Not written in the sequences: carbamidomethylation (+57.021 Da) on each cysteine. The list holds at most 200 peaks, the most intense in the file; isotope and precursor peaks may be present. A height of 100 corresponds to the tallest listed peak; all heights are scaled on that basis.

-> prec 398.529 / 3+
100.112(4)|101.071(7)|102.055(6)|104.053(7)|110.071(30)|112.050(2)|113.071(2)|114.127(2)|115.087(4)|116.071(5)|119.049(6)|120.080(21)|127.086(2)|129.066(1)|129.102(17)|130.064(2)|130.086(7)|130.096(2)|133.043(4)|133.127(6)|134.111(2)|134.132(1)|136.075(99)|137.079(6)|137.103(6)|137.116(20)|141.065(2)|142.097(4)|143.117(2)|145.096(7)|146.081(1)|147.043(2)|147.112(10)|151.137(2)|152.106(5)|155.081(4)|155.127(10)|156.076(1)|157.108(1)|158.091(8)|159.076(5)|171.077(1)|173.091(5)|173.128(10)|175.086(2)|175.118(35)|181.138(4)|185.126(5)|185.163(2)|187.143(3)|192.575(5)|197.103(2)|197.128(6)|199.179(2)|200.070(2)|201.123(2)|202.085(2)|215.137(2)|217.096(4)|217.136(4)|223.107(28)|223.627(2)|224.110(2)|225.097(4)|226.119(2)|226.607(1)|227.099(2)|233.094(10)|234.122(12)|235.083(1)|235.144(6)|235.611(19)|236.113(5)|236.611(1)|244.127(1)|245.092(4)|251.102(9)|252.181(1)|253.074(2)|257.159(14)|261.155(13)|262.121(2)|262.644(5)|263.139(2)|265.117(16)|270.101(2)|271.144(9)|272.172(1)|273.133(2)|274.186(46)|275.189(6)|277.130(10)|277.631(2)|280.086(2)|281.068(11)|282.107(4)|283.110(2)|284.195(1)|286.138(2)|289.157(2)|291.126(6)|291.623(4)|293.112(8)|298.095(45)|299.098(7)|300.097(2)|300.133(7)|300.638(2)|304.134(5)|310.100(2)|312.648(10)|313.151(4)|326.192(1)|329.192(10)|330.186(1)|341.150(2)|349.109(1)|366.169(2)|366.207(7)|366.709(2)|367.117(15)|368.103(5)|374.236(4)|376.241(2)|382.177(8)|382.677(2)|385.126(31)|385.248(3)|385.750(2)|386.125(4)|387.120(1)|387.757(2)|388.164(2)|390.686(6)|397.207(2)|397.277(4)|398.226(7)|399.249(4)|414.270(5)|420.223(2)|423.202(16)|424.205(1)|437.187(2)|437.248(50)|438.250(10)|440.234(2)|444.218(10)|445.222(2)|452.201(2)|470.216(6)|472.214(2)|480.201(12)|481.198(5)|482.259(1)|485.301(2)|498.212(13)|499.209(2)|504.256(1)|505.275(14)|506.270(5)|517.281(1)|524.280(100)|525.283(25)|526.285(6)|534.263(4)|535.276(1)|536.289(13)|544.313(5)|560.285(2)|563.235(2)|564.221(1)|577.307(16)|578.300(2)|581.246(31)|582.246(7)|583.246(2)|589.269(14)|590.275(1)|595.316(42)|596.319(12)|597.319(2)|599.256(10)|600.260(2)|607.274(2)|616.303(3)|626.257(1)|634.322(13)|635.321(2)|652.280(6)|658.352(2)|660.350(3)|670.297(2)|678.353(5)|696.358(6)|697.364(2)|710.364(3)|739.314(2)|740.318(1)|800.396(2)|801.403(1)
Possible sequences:
- CHSLTASYVR, 99%
Elemental formula: C50H80N16O16S; Cleavages seen: 8 of 9; Source protein: General transcription and DNA repair factor IIH helicase subunit XPD (ERCC2, P18074); Neutral mass: 1192.565 Da; Order not fixed by the main ion series: C1-H2
Fragment assignments:
imm(H): 110.07
a(1): 133.04
imm(Y): 136.08
imm(Y) M+1: 137.08
internal-AS-18: 141.07
internal-TA-28: 145.10
internal-TA-18: 155.08
y(1)-18: 157.11
y(1)-17: 158.09
internal-AS: 159.08
internal-TA: 173.09
internal-SL-28: 173.13
y(1): 175.12
internal-LT-28: 187.14
internal-HS-28: 197.10
internal-LT-18: 197.13
internal-SL: 201.12
internal-LT: 215.14
internal-SY-28: 223.11
internal-SY-28 M+1: 224.11
internal-HS: 225.10
internal-YV-28: 235.14
internal-SY: 251.10
y(2)-17: 257.16
y(4)(2+): 262.64
internal-YV: 263.14
a(2): 270.10
y(2): 274.19
y(2) M+1: 275.19
b(2)-18: 280.09
y(5)-18(2+): 289.16
b(5)-18(2+): 291.13
b(2): 298.10
b(2) M+1: 299.10
b(5)(2+): 300.13
b(5)(2+) M+1: 300.64
b(3)-18: 367.12
b(3): 385.13
y(3)-17: 420.22
y(3): 437.25
y(3) M+1: 438.25
y(8)-17(2+): 440.23
a(4): 470.22
b(4)-18: 480.20
b(4): 498.21
y(4)-18: 506.27
y(4): 524.28
y(4) M+1: 525.28
y(4) M+2: 526.29
y(5)-18: 577.31
b(5)-18: 581.25
b(5)-18 M+1: 582.25
b(5)-18 M+2: 583.25
y(5): 595.32
y(5) M+1: 596.32
y(5) M+2: 597.32
b(5): 599.26
b(5) M+1: 600.26
b(6)-18: 652.28
b(6): 670.30
y(6)-18: 678.35
y(6): 696.36
y(6) M+1: 697.36
b(7)-18: 739.31
b(7)-18 M+1: 740.32

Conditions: The biological material was derived from Homo sapiens. Conditions of this sample: material: cultured cells; method: SILAC triplex (light, medium, heavy), Q Exactive HCD DDA; mixed cell types: embryonic stem cells, embryonic stem cell-derived MSC, bone marrow-derived MSC; extract: nuclear protein fraction; fraction: 11. Proteolysis was carried out with trypsin. How were the ions fragmented? By HCD.